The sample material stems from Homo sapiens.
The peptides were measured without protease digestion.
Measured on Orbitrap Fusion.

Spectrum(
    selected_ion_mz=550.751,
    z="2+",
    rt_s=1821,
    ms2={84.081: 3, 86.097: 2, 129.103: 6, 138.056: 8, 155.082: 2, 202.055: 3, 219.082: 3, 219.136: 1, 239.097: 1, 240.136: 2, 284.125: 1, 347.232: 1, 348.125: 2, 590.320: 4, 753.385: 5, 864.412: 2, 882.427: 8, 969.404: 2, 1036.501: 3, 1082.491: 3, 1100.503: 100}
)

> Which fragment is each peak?
y2 at 219.136, y3 at 347.232, y6 at 590.320, y7 at 753.385, y8 at 882.427, b2 at 219.082, b3 at 348.125, b9 at 969.404, y8-H2O at 864.412, b2-CH4SO at 155.082, b3-CH4SO at 284.125, p at 1100.503, imm K-NH3 at 84.081, imm L/I at 86.097

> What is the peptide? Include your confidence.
{"AM(ox)EYGGEKSL": "near certain, 99%"}